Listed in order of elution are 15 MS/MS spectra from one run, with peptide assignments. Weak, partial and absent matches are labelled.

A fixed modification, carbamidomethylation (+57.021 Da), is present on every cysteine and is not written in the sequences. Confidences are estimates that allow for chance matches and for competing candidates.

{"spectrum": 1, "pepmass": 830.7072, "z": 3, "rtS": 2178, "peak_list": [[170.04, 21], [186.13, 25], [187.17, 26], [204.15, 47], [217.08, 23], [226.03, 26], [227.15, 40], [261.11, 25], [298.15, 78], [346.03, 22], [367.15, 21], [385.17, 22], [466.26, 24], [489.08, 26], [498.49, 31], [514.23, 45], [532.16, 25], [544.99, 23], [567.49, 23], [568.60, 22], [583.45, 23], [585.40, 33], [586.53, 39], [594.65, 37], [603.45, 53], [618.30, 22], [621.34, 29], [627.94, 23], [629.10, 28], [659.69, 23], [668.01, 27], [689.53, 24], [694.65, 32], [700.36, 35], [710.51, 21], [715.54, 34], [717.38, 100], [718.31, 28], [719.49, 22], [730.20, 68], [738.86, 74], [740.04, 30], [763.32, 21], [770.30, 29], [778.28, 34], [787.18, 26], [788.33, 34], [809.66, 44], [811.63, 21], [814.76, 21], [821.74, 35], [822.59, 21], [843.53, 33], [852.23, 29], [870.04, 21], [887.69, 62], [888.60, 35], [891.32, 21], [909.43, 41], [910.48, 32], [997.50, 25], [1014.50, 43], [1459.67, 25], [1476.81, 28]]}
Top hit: FREN[+0.9840]GSAGASQVEAAPEAPASEENA
Conf.: 80%
Interpreted peaks:
* 186.13 = y2-H2O
* 187.17 = y2-NH3
* 204.15 = y2
* 217.08 = b3 2+
* 532.16 = y5-NH3
* 603.45 = b12 2+
* 668.01 = b13 2+
* 717.38 = y7
* 718.31 = y7 isotope
* 738.86 = b15 2+
* 763.32 = b7
* 770.30 = y8-H2O
* 788.33 = y8
* 852.23 = b17 2+
* 887.69 = b18 2+
* 891.32 = b9
* 997.50 = y10-NH3
* 1014.50 = y10
* 1476.81 = b15

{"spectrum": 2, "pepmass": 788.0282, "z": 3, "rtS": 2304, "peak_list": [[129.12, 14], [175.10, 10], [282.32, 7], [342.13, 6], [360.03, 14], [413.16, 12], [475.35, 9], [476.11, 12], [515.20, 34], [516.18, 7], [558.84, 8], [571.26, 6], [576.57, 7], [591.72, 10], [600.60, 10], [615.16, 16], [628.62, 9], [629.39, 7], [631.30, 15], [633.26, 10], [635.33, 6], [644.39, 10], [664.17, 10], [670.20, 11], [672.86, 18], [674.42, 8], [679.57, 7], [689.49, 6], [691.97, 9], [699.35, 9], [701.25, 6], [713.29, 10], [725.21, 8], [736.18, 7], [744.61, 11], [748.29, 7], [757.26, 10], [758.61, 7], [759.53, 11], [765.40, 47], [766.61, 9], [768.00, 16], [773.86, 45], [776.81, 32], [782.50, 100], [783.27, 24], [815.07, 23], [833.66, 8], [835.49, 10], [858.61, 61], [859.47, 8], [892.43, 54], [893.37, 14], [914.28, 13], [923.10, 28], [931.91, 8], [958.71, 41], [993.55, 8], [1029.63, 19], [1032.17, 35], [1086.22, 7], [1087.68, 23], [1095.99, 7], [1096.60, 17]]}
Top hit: K[+43.0058]QFAESVGENTVHGSDSADNAR
Conf.: 40%
Other candidates: [+43.0058]-KQFAESVGENTVHGSDSADNAR (confidence 15%)
Same sequence; the site is what is uncertain.
Interpreted peaks, assuming the first:
* 175.10 = y1
* 282.32 = b2-H2O
* 342.13 = y3-H2O
* 360.03 = y3
* 475.35 = y4
* 515.20 = y10 2+
* 633.26 = y6
* 736.18 = b13 2+
* 748.29 = y7
* 765.40 = y15 2+
* 782.50 = parent-H2O 3+
* 815.07 = y16 2+
* 835.49 = y8
* 858.61 = y17 2+
* 892.43 = y9
* 893.37 = y9 isotope
* 923.10 = y18 2+
* 958.71 = y19 2+
* 1029.63 = y10
* 1032.17 = y20 2+
* 1095.99 = y21 2+

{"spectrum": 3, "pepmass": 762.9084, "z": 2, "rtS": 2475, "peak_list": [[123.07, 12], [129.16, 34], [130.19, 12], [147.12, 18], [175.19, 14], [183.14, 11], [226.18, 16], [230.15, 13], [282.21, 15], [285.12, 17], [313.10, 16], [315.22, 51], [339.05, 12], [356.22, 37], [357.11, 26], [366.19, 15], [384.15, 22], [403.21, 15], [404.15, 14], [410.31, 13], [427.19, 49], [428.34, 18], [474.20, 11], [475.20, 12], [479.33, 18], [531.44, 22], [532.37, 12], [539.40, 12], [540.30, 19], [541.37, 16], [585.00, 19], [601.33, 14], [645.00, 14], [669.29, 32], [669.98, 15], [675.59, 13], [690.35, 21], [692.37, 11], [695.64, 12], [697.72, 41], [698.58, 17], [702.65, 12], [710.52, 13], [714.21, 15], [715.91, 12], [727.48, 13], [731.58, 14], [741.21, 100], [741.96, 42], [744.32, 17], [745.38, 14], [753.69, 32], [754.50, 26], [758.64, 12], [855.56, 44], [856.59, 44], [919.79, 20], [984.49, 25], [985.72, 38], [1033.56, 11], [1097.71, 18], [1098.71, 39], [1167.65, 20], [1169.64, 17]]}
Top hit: [+43.0058]-AEALLAGDAPERLR
Conf.: 75%
Interpreted peaks:
* 175.19 = y1
* 226.18 = b2-H2O
* 315.22 = b3
* 410.31 = b4-H2O
* 669.29 = b7
* 753.69 = parent-H2O 2+
* 855.56 = b9
* 856.59 = y7
* 984.49 = y9
* 1097.71 = y10

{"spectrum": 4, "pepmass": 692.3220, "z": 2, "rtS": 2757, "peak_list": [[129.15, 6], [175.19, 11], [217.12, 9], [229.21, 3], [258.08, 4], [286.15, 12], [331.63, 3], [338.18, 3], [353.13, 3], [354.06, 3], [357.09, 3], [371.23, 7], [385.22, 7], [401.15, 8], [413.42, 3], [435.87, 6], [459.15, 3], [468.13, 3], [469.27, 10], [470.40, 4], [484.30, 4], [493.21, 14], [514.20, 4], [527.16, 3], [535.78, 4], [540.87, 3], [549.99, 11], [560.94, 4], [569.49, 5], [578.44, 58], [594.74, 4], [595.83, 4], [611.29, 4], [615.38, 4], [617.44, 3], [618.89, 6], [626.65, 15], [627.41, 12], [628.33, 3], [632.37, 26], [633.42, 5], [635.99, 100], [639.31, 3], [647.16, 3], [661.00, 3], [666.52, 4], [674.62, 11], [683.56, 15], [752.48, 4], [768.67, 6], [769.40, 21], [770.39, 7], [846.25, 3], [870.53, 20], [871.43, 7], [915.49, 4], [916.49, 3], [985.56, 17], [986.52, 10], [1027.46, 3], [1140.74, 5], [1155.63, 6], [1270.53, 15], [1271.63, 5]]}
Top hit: IN[+0.9840]GLDTHYMYR
Conf.: 99%
Chemical formula: C61H90N16O19S; Matched intensity: 71%; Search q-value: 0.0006; Protein: CoA ester lyase (mclA, P71503); Position in protein: 77-87
Interpreted peaks:
* 175.19 = y1
* 229.21 = b2
* 286.15 = b3
* 338.18 = y2
* 371.23 = a4
* 385.22 = y5 2+
* 435.87 = y6 2+
* 469.27 = y3
* 470.40 = y3 isotope
* 493.21 = y7 2+
* 514.20 = b5
* 549.99 = y8 2+
* 578.44 = y9 2+
* 615.38 = b6
* 632.37 = y4
* 633.42 = y4 isotope
* 635.99 = y10 2+
* 683.56 = parent-H2O 2+
* 752.48 = b7
* 769.40 = y5
* 770.39 = y5 isotope
* 870.53 = y6
* 871.43 = y6 isotope
* 915.49 = b8
* 985.56 = y7
* 986.52 = y7 isotope
* 1155.63 = y9
* 1270.53 = y10
* 1271.63 = y10 isotope

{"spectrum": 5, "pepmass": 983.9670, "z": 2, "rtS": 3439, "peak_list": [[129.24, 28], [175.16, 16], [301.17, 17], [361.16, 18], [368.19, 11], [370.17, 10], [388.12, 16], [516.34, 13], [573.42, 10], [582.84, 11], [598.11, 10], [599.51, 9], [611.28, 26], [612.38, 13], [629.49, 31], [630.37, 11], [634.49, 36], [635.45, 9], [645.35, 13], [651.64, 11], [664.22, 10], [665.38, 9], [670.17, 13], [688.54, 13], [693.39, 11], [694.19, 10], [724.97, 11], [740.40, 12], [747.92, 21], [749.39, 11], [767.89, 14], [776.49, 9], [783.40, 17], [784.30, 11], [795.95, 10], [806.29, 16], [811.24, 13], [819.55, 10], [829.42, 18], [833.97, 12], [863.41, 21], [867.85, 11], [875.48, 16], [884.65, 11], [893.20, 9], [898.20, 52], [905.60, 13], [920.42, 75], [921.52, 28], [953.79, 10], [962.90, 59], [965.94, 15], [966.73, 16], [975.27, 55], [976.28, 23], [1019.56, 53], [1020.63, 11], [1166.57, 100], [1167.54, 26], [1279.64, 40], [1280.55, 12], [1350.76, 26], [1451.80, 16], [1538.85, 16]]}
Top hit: EK[+43.0058]QSTAIFVGGGDMAAGER
Conf.: 60%
Other candidates: [+43.0058]-EKQSTAIFVGGGDMAAGER (confidence 30%)
Same sequence; the site is what is uncertain.
Interpreted peaks, assuming the first:
* 175.16 = y1
* 301.17 = b2
* 361.16 = y3
* 516.34 = b4
* 599.51 = b5-H2O
* 634.49 = y6
* 635.45 = y6 isotope
* 670.17 = b6-H2O
* 688.54 = b6
* 749.39 = y7
* 783.40 = b7-H2O
* 806.29 = y8
* 833.97 = y17 2+
* 863.41 = y9
* 920.42 = y10
* 921.52 = y10 isotope
* 975.27 = parent-H2O 2+
* 1019.56 = y11
* 1020.63 = y11 isotope
* 1166.57 = y12
* 1167.54 = y12 isotope
* 1279.64 = y13
* 1280.55 = y13 isotope
* 1350.76 = y14
* 1451.80 = y15
* 1538.85 = y16

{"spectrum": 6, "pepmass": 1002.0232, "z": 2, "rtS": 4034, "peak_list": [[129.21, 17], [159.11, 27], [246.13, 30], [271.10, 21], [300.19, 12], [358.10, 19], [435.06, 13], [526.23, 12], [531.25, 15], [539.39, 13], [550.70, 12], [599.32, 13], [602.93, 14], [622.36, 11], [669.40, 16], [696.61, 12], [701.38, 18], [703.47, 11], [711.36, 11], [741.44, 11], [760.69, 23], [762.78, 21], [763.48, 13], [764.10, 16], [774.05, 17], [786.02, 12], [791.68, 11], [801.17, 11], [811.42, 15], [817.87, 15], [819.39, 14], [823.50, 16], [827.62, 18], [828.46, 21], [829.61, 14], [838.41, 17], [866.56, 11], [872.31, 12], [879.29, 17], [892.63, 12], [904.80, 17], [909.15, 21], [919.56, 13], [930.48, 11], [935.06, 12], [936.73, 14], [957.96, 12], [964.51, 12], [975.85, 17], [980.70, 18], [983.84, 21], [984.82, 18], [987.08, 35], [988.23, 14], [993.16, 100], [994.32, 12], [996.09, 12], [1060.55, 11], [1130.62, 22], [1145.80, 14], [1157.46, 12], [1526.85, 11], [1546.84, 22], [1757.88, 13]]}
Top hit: SVGNVGSGTLGAALDRWDVK isolated at M+1
Conf.: 85%
Chemical formula: C86H140N26O29; Matched intensity: 15%; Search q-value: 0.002; Protein: Dihydroxy-acid dehydratase (ilvD, B7KQH7); Position in protein: 348-367
Interpreted peaks:
* 129.21 = y1-H2O
* 246.13 = y2
* 358.10 = b4
* 622.36 = y11 2+
* 701.38 = y13 2+
* 703.47 = y5
* 741.44 = b9-H2O
* 872.31 = b10
* 957.96 = y19 2+
* 1130.62 = y10

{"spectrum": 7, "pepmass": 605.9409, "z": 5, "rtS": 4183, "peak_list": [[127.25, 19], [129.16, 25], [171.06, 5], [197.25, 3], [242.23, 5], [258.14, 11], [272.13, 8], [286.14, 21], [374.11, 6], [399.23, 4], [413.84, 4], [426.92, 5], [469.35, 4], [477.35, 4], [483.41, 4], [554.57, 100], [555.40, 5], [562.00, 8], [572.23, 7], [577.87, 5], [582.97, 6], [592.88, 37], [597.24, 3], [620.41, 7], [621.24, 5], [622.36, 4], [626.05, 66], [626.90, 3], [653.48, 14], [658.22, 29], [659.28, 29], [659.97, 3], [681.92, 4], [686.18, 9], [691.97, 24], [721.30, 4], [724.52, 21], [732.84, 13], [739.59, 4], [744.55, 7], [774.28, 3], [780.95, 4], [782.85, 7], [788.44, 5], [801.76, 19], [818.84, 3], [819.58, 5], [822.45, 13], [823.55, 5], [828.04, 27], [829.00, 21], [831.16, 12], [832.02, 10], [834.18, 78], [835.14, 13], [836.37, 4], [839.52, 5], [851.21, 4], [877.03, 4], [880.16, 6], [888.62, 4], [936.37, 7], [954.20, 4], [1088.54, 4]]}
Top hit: VWIKPGNGTVVVN[+0.9840]GRPVETYFARPVLR
Conf.: 60%
Other candidates: VWIKPGN[+0.9840]GTVVVNGRPVETYFARPVLR (confidence 25%)
Same sequence; the site is what is uncertain.
Protein: Small ribosomal subunit protein uS9 (rpsI, A9W606); Position in protein: 50-76
Interpreted peaks, assuming the first:
* 258.14 = a2
* 286.14 = b2
* 399.23 = b3
* 426.92 = b8 2+
* 477.35 = b9 2+
* 554.57 = y14 3+
* 562.00 = y9 2+
* 592.88 = y15 3+
* 626.05 = b12 2+ or y16 3+
* 653.48 = a6
* 691.97 = y18 3+
* 724.52 = y12 2+
* 801.76 = y22 3+
* 822.45 = y14-NH3 2+ or y14-H2O 2+
* 831.16 = y14 2+
* 834.18 = y23 3+

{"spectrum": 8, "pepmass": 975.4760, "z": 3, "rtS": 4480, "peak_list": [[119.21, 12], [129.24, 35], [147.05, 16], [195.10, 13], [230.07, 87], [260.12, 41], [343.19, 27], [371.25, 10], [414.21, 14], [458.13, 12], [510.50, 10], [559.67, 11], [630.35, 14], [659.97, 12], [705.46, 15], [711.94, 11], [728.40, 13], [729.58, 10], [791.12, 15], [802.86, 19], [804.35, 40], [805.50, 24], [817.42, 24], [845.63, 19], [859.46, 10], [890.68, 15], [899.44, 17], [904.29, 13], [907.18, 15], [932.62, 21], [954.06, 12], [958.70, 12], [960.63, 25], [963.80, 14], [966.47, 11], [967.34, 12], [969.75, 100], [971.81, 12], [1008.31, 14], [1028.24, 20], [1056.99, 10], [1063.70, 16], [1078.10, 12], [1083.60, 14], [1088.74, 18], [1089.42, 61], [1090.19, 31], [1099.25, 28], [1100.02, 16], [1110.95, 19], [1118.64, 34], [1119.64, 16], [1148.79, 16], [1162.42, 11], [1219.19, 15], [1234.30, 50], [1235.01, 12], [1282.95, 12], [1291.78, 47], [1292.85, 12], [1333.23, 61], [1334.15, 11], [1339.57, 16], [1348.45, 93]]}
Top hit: TQLDGNVAALNAETGETVWKVENSDIK + a sodium ion in place of a proton (+21.982 Da) (site open)
Conf.: 90%
Interpreted peaks:
* 129.24 = y1-H2O
* 147.05 = y1
* 230.07 = b2
* 260.12 = y2
* 343.19 = b3
* 458.13 = b4
* 705.46 = y6
* 728.40 = b7
* 804.35 = y7
* 805.50 = y7 isotope
* 845.63 = b17-H2O 2+
* 899.44 = y25 3+
* 904.29 = b18 2+
* 932.62 = y8
* 966.47 = b10-NH3
* 969.75 = parent-H2O 3+
* 971.81 = y17 2+
* 1028.24 = y18 2+
* 1063.70 = y19 2+
* 1099.25 = y20 2+
* 1110.95 = b21 2+
* 1118.64 = y9
* 1119.64 = y9 isotope
* 1148.79 = y21 2+
* 1234.30 = y23 2+
* 1291.78 = y24 2+
* 1333.23 = b25 2+
* 1348.45 = y25 2+

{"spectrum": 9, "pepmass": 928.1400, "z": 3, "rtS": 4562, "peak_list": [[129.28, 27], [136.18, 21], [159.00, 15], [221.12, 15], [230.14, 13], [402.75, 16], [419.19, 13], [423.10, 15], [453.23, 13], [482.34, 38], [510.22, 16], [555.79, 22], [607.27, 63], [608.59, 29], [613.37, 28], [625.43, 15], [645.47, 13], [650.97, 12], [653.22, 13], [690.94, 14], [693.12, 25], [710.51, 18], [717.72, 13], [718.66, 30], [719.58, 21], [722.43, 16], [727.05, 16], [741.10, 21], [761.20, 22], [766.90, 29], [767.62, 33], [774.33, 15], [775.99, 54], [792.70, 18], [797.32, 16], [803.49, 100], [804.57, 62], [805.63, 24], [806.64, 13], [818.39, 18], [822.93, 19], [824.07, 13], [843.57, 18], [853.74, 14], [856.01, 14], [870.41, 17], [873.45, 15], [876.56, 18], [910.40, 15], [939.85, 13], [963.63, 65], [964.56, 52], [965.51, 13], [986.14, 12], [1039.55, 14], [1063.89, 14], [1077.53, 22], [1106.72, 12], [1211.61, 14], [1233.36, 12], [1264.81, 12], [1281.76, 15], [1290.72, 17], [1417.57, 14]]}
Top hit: GVPGGTGPWSKQEPITILCPVPGYDR isolated at M+1
Conf.: 90%
Chemical formula: C125H193N33O37S; Matched intensity: 36%; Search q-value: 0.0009
Interpreted peaks:
* 129.28 = a2
* 136.18 = Y immonium
* 159.00 = W immonium
* 453.23 = y3
* 482.34 = y8 2+
* 510.22 = y4
* 607.27 = y5
* 797.32 = b16 2+
* 803.49 = y7
* 804.57 = y7 isotope
* 853.74 = b17 2+
* 910.40 = b18 2+
* 963.63 = y8
* 1264.81 = y23 2+
* 1281.76 = b13
* 1290.72 = y11

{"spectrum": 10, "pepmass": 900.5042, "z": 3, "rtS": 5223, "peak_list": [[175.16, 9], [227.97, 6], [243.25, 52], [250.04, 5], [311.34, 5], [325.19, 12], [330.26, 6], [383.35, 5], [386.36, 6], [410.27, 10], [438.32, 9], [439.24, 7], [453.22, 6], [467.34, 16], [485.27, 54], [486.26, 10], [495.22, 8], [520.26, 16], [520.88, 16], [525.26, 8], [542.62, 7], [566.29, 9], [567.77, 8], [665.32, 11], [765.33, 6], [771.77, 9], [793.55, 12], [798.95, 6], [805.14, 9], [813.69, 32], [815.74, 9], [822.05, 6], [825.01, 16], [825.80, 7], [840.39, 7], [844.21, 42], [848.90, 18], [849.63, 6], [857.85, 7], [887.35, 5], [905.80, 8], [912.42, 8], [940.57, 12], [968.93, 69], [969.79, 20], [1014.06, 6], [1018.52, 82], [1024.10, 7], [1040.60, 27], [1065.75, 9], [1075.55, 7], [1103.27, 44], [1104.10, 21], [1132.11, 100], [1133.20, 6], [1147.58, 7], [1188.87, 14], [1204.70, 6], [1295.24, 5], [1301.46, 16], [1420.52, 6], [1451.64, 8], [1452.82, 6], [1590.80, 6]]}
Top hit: VAGPIGGIVGGAVGGAVGGVN[+0.9840]GVLGIDPGRR
Conf.: 40%
Interpreted peaks:
* 175.16 = y1
* 227.97 = b3
* 243.25 = y4 2+
* 325.19 = b4
* 410.27 = a5
* 438.32 = b5
* 467.34 = y4-H2O or a6
* 485.27 = y4
* 486.26 = y4 isotope
* 495.22 = b6
* 520.26 = y10 2+
* 665.32 = b8
* 793.55 = a10
* 822.05 = b21-H2O 2+
* 825.01 = y28 3+
* 844.21 = y29 3+
* 968.93 = y22 2+
* 1018.52 = y23 2+
* 1065.75 = y24-H2O 2+
* 1103.27 = y25 2+
* 1132.11 = y26 2+
* 1147.58 = b28-H2O 2+

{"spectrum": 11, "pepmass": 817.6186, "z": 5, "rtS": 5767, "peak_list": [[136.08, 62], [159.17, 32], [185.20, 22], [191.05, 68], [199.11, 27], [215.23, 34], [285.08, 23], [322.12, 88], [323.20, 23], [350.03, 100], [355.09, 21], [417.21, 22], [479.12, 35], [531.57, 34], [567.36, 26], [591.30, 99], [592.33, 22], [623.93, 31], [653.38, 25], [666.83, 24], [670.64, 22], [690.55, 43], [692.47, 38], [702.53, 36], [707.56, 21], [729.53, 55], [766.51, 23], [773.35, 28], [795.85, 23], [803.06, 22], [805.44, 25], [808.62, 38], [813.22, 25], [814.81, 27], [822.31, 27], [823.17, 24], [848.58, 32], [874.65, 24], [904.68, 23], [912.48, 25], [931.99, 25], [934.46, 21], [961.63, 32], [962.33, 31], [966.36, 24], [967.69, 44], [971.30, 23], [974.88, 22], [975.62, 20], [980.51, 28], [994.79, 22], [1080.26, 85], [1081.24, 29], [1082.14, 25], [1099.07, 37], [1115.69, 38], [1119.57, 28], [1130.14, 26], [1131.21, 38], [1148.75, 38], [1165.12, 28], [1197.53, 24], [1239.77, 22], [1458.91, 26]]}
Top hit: YWELTPGAAWHGFTHVAPGFAITDPNKLTVLTPGFDR isolated at M+1
Conf.: 90%
Chemical formula: C193H276N48O51; Matched intensity: 40%; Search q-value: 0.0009
Interpreted peaks:
* 136.08 = Y immonium
* 159.17 = W immonium
* 322.12 = a2
* 350.03 = b2
* 479.12 = b3
* 591.30 = y5
* 623.93 = y11 2+
* 692.47 = y6
* 729.53 = y13 2+
* 766.51 = b21 3+
* 805.44 = y7
* 904.68 = y8
* 971.30 = b9-H2O
* 1080.26 = y20 2+
* 1115.69 = y21 2+
* 1131.21 = y32 3+ or b31 3+
* 1165.12 = y22 2+ or b32 3+
* 1197.53 = b33 3+

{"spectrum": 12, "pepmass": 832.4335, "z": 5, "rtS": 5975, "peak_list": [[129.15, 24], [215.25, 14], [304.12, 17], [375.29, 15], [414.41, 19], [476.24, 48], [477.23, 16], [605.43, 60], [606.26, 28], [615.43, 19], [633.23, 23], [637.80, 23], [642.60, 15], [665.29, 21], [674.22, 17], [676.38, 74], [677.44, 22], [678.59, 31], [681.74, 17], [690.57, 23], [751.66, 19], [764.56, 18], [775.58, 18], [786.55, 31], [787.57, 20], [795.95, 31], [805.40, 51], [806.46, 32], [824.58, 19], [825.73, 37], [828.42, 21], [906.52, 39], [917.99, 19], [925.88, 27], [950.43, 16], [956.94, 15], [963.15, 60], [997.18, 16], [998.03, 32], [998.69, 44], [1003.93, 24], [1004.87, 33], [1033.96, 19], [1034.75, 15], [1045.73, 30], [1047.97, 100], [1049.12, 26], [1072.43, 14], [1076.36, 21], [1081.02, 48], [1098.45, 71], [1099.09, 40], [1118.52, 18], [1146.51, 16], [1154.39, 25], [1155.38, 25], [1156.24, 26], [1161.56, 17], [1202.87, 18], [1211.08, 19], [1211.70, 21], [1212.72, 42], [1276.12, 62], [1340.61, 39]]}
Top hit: RPVILVVEDEPDERYLAAELLEEKGFEVIEAETAER isolated at M+1
Conf.: 99%
Chemical formula: C184H294N46O63; Matched intensity: 51%; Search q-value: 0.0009; Protein: Response regulator (BK022_16860, A0A1S1P3W7); Position in protein: 10-45
Interpreted peaks:
* 129.15 = a1
* 304.12 = y2
* 375.29 = y3
* 476.24 = y4
* 477.23 = y4 isotope
* 605.43 = y5
* 606.26 = y5 isotope
* 676.38 = y6
* 677.44 = y6 isotope
* 678.59 = b6
* 805.40 = y7
* 806.46 = y7 isotope
* 824.58 = b14 2+
* 906.52 = b8
* 998.03 = b17 2+
* 1004.87 = b26 3+
* 1033.96 = b18 2+
* 1047.97 = b27 3+
* 1081.02 = b28 3+
* 1098.45 = b19 2+
* 1118.52 = b29 3+
* 1146.51 = y10
* 1161.56 = b30 3+
* 1211.08 = b21 2+
* 1276.12 = b22 2+
* 1340.61 = b23 2+

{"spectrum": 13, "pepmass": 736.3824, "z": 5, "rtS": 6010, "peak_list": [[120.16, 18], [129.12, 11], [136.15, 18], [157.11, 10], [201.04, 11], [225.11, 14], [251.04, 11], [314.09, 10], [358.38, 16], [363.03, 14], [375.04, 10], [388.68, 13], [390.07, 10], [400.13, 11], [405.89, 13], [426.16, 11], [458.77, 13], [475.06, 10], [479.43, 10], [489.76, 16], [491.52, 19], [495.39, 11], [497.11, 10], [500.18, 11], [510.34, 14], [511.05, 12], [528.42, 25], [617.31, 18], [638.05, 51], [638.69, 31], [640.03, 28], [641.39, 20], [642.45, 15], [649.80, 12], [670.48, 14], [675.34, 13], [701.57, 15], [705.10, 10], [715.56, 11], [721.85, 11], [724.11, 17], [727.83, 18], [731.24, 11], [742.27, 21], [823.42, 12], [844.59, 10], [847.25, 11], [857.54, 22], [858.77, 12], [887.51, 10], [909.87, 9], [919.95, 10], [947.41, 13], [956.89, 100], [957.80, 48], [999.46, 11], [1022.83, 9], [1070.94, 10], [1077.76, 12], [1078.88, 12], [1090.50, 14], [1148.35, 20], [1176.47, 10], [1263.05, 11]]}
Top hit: GRVTNITDYGAFVELEPGIEGLIHVSEMSWTKK isolated at M+1
Conf.: 90%
Chemical formula: C165H258N42O51S; Matched intensity: 31%; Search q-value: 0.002; Protein: 30S ribosomal protein S1 (rpsA, A0A1S1P200); Position in protein: 292-324
Interpreted peaks:
* 120.16 = F immonium
* 129.12 = y1-H2O
* 136.15 = Y immonium
* 157.11 = b3 2+
* 510.34 = b5-H2O
* 511.05 = b9 2+
* 528.42 = b5
* 638.05 = y17 3+
* 641.39 = b6
* 742.27 = b7
* 857.54 = b8
* 956.89 = y17 2+

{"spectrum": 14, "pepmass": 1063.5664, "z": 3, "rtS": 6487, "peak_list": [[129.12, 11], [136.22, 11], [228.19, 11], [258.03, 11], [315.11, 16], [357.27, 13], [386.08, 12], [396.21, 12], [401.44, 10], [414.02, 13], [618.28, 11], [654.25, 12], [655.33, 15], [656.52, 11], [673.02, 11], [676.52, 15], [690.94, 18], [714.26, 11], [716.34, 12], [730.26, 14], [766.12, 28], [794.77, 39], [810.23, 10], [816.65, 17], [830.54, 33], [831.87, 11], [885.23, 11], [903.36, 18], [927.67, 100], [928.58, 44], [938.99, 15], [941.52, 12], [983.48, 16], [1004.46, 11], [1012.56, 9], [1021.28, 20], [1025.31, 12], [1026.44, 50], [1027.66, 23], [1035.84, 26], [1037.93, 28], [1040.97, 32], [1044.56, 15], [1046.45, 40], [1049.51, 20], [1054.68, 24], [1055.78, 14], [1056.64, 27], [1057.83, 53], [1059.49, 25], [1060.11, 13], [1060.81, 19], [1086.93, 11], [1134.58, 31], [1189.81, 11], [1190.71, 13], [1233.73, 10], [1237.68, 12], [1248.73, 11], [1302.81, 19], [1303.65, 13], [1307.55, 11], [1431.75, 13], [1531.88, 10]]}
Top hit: [+43.0058]-LAWQLGGEHVPAEVGAEVLYVPASAAELIR
Conf.: 35%
Interpreted peaks:
* 129.12 = a1
* 136.22 = Y immonium
* 228.19 = b2
* 396.21 = b3-H2O
* 401.44 = y3
* 655.33 = b5
* 716.34 = b13 2+
* 766.12 = b14 2+ or y14 2+
* 794.77 = b15 2+
* 830.54 = y8
* 927.67 = y9
* 928.58 = y9 isotope
* 1026.44 = y10
* 1057.83 = parent-H2O 3+
* 1134.58 = b10
* 1189.81 = y11
* 1302.81 = y12 or b12
* 1431.75 = b13

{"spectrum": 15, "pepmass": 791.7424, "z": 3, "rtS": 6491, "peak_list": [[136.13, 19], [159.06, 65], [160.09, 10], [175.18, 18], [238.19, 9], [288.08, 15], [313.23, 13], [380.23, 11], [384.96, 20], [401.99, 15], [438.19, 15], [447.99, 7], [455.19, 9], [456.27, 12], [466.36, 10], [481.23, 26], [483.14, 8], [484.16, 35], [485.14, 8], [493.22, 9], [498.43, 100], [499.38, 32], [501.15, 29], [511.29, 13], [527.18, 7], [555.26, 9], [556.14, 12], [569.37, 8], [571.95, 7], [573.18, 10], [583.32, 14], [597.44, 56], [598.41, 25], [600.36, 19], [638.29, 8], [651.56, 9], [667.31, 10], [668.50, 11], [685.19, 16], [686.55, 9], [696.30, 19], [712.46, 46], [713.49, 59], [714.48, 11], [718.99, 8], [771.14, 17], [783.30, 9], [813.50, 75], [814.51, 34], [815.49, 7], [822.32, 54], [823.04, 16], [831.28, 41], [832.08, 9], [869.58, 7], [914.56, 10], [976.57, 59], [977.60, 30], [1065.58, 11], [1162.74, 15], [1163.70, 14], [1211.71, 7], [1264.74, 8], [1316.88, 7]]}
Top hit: N[+0.9840]GDNVVLPGTAATWYTDVPLLR
Conf.: 75%
Other candidates: NGDN[+0.9840]VVLPGTAATWYTDVPLLR (confidence 15%)
Same sequence; the site is what is uncertain.
Protein: Sulfate adenylyltransferase subunit 1 (cysN, A9W4X1); Position in protein: 205-226
Interpreted peaks, assuming the first:
* 136.13 = Y immonium
* 159.06 = W immonium
* 175.18 = y1
* 288.08 = b3
* 483.14 = b5-H2O
* 484.16 = b5-NH3
* 485.14 = b5-NH3 isotope
* 498.43 = y4
* 499.38 = y4 isotope
* 501.15 = b5
* 511.29 = b11-H2O 2+
* 556.14 = b12 2+
* 583.32 = b6-NH3
* 597.44 = y5
* 598.41 = y5 isotope
* 600.36 = b6
* 696.30 = b7-NH3
* 712.46 = y6
* 713.49 = b7
* 714.48 = b7 isotope
* 813.50 = y7
* 814.51 = y7 isotope
* 831.28 = y15 2+ or b16 2+
* 976.57 = y8
* 977.60 = y8 isotope
* 1162.74 = y9
* 1163.70 = y9 isotope
* 1211.71 = b13

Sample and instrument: The sample analysed here came from Methylorubrum extorquens PA1. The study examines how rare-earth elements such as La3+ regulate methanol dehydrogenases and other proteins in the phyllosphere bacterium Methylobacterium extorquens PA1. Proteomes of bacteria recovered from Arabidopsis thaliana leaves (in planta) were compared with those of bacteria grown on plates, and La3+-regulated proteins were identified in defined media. The sample: strain: PA1; material: bacterial cells. The protein sample was treated with trypsin for digestion. MS instrument: Orbitrap Fusion | fragmentation: HCD. The fragment scans are low resolution (about ±0.5 m/z).